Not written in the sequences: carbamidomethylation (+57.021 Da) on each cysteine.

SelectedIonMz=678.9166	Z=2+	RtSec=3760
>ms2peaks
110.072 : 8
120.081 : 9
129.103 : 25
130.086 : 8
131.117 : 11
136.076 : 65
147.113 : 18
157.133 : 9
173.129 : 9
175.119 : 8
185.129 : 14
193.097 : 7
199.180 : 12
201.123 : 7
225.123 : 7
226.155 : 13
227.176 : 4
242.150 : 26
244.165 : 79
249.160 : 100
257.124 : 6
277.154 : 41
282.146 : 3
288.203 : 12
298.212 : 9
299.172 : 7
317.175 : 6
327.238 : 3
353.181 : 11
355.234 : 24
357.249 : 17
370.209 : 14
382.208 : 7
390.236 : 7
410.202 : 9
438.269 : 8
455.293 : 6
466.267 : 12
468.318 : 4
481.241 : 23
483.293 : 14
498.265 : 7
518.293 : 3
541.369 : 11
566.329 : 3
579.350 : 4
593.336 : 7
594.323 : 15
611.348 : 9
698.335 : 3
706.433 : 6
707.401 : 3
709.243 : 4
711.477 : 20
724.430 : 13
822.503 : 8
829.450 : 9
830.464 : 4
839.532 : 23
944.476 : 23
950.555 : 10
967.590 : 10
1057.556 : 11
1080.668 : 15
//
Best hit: YILQQGIAIIPK
Reliability: high, 99%
Modifications: none
Precursor mass error: +0.7 ppm
Share of listed intensity explained: 68%
Cleavages seen: 8 of 11
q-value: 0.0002
Source protein: Aldose reductase (412163, A0A7M7IWG7)
Precursor neutral mass: 1355.819 Da
Order not fixed by the main ion series: Y1-I2, G6-I7, A8-I9
Fragment ions: y1 (147.113); y2 (244.165); y3 (357.249); y5 (541.369); y7 (711.477); y8 (839.532); y9 (967.590); y10 (1080.668); b2 (277.154); b3 (390.236); b4 (518.293); y1-H2O (129.103); y1-NH3 (130.086); y2-H2O (226.155); y8-NH3 (822.503); y9-NH3 (950.555); a2 (249.160); internal IA-CO (157.133); internal IA (185.129); internal IL-CO (199.180); internal IL (227.176); internal LQ (242.150); internal QQ (257.124); internal IAI (298.212); internal QGI (299.172); internal ILQ (355.234); internal LQQ (370.209); internal ILQQ (483.293); immonium Y (136.076)

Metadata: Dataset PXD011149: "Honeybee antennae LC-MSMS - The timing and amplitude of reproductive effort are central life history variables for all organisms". Species: Apis mellifera. Digestion: trypsin. The measurements were made on Q Exactive.